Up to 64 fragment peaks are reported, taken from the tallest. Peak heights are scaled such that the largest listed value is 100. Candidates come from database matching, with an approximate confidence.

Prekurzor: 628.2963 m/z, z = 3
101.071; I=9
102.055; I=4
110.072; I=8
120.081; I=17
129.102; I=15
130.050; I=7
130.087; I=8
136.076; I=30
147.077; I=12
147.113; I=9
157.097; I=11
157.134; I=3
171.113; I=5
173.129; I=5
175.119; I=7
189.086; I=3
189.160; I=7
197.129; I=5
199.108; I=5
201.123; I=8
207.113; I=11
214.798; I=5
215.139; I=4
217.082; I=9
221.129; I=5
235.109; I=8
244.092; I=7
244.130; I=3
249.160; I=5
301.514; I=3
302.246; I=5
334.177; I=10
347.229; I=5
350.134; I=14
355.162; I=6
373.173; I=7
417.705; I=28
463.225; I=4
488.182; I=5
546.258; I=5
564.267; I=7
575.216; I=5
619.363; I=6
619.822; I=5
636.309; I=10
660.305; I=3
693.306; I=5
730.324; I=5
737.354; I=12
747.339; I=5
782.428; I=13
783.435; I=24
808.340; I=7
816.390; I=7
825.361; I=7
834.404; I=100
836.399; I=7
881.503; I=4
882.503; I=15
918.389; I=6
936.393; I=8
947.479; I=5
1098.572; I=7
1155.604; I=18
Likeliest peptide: YADLTEDQLPTC(cam)ESLK
Match probability: 99%
Formula: C80H127N19O31S
Calculated mass: 1881.8666 Da
Bond coverage: 12 of 15
From protein: Phosphoglycerate mutase 1 (PGAM1, Q5ZLN1)
Residues: 142-157
Organism: Gallus gallus
Measured neutral mass: 1881.867 Da
Annotated peaks:
101.071; I=9 <imm Q>
102.055; I=4 <imm E>
110.072; I=8 <?>
120.081; I=17 <?>
129.102; I=15 <y1-H2O>
130.050; I=7 <?>
130.087; I=8 <y1-NH3>
136.076; I=30 <imm Y>
147.077; I=12 <?>
147.113; I=9 <y1>
157.097; I=11 <?>
157.134; I=3 <?>
171.113; I=5 <internal-PT-CO>
173.129; I=5 <internal-SL-CO>
175.119; I=7 <?>
189.086; I=3 <internal-ES-CO>
189.160; I=7 <?>
197.129; I=5 <internal-LT-H2O>
199.108; I=5 <internal-PT>
201.123; I=8 <internal-SL>
207.113; I=11 <a2>
214.798; I=5 <?>
215.139; I=4 <internal-LT>
217.082; I=9 <internal-ES>
221.129; I=5 <?>
235.109; I=8 <b2>
244.092; I=7 <internal-DQ>
244.130; I=3 <?>
249.160; I=5 <?>
301.514; I=3 <?>
302.246; I=5 <?>
334.177; I=10 <?>
347.229; I=5 <y3>
350.134; I=14 <b3>
355.162; I=6 <?>
373.173; I=7 <?>
417.705; I=28 <y7²⁺>
463.225; I=4 <b4>
488.182; I=5 <internal-PTC(cam)E>
546.258; I=5 <b5-H2O>
564.267; I=7 <b5>
575.216; I=5 <internal-PTC(cam)ES>
619.363; I=6 <?>
619.822; I=5 <?>
636.309; I=10 <y5>
660.305; I=3 <y11²⁺>
693.306; I=5 <b6>
730.324; I=5 <?>
737.354; I=12 <y6>
747.339; I=5 <?>
782.428; I=13 <?>
783.435; I=24 <?>
808.340; I=7 <b7>
816.390; I=7 <y7-H2O>
825.361; I=7 <?>
834.404; I=100 <y7>
836.399; I=7 <?>
881.503; I=4 <?>
882.503; I=15 <?>
918.389; I=6 <b8-H2O>
936.393; I=8 <b8>
947.479; I=5 <y8>
1098.572; I=7 <?>
1155.604; I=18 <?>

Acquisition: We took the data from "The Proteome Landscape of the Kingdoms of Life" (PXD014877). Automated in-StageTip (PreOmics iST) lysis, reduction and alkylation at 95 °C, trypsin/LysC digestion; eukaryotic peptides fractionated into 8 high-pH reversed-phase fractions; nanoLC on uPAC micropillar columns, label-free DDA on Q Exactive HF-X. Sample conditions: organism: Gallus gallus; fraction: high-pH fraction 7. Peptides were produced with trypsin as the protease. For these spectra the fragmentation method was HCD.